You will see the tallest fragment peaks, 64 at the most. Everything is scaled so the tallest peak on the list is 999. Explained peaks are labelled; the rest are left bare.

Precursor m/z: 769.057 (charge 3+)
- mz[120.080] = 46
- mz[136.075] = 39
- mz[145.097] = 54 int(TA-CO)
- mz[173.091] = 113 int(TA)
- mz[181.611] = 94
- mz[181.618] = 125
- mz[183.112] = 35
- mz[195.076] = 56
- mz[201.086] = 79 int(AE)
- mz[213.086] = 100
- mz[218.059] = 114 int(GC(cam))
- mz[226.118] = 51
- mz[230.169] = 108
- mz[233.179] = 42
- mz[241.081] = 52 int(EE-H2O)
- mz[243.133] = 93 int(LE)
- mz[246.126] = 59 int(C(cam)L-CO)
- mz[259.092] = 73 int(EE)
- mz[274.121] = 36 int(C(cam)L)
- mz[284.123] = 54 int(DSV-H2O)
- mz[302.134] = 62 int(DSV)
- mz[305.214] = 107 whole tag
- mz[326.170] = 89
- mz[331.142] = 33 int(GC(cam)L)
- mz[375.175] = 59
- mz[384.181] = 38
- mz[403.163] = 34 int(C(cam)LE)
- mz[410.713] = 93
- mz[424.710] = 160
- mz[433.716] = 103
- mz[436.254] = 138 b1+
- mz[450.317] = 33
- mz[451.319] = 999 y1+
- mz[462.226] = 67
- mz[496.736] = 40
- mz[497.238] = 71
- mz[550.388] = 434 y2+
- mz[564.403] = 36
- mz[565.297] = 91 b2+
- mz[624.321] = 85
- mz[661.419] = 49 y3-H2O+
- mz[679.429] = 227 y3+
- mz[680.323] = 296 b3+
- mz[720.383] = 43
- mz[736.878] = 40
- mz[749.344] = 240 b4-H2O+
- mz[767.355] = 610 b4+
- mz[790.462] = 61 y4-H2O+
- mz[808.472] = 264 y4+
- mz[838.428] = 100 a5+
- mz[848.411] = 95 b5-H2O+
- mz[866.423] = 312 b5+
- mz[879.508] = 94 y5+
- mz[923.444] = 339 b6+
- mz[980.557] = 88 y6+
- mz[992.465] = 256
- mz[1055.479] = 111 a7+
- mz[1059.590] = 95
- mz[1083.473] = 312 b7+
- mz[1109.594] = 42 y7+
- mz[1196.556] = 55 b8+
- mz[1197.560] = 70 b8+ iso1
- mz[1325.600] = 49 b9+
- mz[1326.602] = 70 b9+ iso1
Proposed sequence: (tmtpro)-MEDSVGC(cam)LETAEEVK(tmtpro) - firm, 99%
Mods: a TMTpro tag on the N-terminus, carbamidomethylation on C7 and a TMTpro tag on K15
Elemental formula: C84[13C]14H163N19[15N]4O35S2
Theoretical neutral mass: 2304.1474 Da
Share of listed intensity explained: 75%
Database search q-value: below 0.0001
Source protein: Myosin-9 (MYH9, P35579)

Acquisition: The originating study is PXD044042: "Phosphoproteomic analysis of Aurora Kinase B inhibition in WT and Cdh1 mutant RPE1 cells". The sample material stems from Homo sapiens. Experimental condition: strain: RPE1; material: cells; tmt mix: wild type and Cdh1 mutant, barasertib and untreated. The proteins had been digested by trypsin. Fragmentation: HCD; instrument: Orbitrap Eclipse.